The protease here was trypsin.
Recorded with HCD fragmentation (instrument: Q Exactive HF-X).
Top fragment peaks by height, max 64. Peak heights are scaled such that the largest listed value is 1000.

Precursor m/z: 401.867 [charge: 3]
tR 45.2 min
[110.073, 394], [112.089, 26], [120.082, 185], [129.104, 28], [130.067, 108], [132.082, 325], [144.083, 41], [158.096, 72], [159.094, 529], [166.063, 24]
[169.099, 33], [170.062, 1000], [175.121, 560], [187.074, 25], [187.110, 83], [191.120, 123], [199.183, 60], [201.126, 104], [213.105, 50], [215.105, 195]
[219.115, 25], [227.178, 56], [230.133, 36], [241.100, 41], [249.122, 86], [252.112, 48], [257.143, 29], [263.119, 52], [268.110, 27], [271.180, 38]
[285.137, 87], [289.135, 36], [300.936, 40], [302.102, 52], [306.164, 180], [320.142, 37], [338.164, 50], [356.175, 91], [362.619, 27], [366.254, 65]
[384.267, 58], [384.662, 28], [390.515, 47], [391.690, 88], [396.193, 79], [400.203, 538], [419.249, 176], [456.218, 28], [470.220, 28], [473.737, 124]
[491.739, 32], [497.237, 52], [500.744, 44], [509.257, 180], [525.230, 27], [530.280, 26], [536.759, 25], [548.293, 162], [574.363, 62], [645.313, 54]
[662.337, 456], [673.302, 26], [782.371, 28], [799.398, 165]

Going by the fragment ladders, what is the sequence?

Given a precursor m/z of 401.867 and a charge of 3+, the neutral mass equals 1202.579 Da.

y ladder from the C-terminus, baseline water + proton = 19.018:
y1 175.121: +156.103 = R
y2 306.164: +131.043 = M
y3 419.249: +113.085 = L/I
y4 548.293: +129.044 = E
y5 662.337: +114.044 = N
y6 799.398: +137.061 = H
Taking the last y ion from MH+ leaves 404.19 = an unassigned stretch

Reading, N- to C-terminus: {404.19}HNELMR (unresolved stretches are given as masses). I and L are not distinguished.

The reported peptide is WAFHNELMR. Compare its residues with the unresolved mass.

404.19 = WAF (calculated 404.185)
The peptide's calculated mass is 1202.565 Da.

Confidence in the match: 99%
Labelled peaks:
175.121 y(1)
400.203 y(6)++
159.094 imm W
662.337 y(5)
110.073 imm H
120.082 imm F
306.164 y(2)
509.257 y(8)++
419.249 y(3)
799.398 y(6)
548.293 y(4)
473.737 y(7)++
191.120 internal AF-CO
356.175 internal AFH
391.690 y(6)-NH3++
285.137 internal FH
396.193 precursor-NH3+++
158.096 y(1)-NH3
645.313 y(5)-NH3
252.112 internal HN
500.744 y(8)-NH3++
320.142 b(5)-NH3++
230.133 a(2)
289.135 y(2)-NH3
257.143 internal FH-CO
470.220 internal AFHN
384.662 b(6)-NH3++
782.371 y(6)-NH3
112.089 imm R-NH3
530.280 y(4)-H2O
219.115 internal AF